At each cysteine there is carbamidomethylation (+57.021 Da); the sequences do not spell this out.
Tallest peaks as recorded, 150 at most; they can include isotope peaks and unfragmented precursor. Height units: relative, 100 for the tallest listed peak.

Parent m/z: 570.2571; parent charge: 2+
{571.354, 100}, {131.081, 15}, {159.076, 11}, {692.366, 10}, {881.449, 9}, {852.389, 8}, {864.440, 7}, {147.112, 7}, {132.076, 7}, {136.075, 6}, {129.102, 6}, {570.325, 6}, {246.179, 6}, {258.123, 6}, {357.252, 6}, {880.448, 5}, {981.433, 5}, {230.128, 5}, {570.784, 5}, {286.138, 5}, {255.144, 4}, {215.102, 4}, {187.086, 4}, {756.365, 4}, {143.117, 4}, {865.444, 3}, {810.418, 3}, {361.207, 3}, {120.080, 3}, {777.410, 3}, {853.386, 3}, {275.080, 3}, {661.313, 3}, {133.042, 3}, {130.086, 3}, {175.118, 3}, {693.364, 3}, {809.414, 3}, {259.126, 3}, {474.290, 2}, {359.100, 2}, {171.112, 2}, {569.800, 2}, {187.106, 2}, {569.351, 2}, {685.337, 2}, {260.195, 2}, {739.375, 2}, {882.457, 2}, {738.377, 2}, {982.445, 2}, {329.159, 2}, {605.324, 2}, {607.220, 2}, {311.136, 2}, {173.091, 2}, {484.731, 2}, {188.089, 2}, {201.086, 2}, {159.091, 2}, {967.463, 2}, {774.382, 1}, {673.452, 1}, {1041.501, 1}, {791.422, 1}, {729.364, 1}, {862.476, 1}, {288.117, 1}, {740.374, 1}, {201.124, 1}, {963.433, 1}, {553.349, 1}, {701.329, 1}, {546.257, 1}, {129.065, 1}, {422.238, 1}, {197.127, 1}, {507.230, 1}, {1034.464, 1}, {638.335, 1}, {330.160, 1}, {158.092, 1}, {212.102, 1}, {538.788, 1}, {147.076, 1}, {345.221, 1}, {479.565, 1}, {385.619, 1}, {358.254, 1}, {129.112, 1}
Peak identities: 129.102 = y_1-H2O, 130.086 = y_1-NH3, 131.081 = a_2, 133.042 = imm(C(cam)), 147.112 = y_1, 159.076 = b_2, 246.179 = y_2, 288.117 = b_3, 361.207 = y_3, 474.290 = y_4, 605.324 = y_5, 692.366 = y_6, 693.364 = y_6 iso1, 852.389 = y_7, 853.386 = y_7 iso1, 981.433 = y_8, 982.445 = y_8 iso1, 1034.464 = y_9-H2O
Best match: SAECSMLDVK
Estimated confidence: 99%
PTMs: only the fixed ones
Formula: C45H78N12O18S2
Calculated mass: 1138.4998 Da
Precursor error: -0.2 ppm
Explained intensity: 24%
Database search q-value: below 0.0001

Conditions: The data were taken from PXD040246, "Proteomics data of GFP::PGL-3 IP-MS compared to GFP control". Sample: Caenorhabditis elegans. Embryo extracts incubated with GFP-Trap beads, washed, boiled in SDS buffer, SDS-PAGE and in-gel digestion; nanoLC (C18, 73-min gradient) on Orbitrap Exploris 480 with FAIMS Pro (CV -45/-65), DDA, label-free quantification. Experimental condition: material: embryos; treatment: heat stress (26 °C); extract: GFP-Trap immunoprecipitation. Digestion was done with trypsin. The instrument was Orbitrap Exploris 480, and the fragmentation method was HCD.